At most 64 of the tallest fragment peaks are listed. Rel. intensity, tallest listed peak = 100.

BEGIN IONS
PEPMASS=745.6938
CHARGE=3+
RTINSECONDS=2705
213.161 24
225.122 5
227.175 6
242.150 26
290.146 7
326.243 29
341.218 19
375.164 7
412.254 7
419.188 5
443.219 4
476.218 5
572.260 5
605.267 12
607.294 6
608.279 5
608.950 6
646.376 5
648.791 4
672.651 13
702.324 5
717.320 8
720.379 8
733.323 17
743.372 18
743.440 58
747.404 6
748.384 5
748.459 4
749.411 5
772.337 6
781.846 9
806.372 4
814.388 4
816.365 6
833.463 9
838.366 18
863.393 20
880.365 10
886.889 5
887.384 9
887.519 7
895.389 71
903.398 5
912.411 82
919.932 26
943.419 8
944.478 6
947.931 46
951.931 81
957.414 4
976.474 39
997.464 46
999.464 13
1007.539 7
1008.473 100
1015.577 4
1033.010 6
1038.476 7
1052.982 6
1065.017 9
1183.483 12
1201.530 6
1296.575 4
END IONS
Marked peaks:
y3 443.22
y4 572.26
y6 814.39
y8 1038.48
y9 1201.53
y14 2+ 912.41
y15 2+ 947.93
y16 2+ 997.46
b2 242.15
b3 341.22
b4 412.25
y14-H2O 2+ 903.40
y17-NH3 2+ 1052.98
b2-NH3 225.12
int. PYN 375.16
Shortlist:
1. LQVAPYNTFYSHLEEHMR (confidence 0.99)
Modifications: none
Chemical formula: C101H147N27O29S
Theoretical neutral mass: 2234.0579 Da
Precursor mass error: +0.8 ppm
Backbone bonds with an ion: 8 of 17
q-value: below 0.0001
Neutral mass: 2234.060 Da
Order taken from the database: L1-Q2, P5-F9, S11-H12, L13-E14, H16-R18

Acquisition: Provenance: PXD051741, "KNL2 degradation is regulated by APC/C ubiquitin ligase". Sampled organism(s): Arabidopsis thaliana. Recorded for this sample: extract: IgG bead affinity purification, in-gel tryptic digest. Cleaved with trypsin. Analysis was carried out on maXis.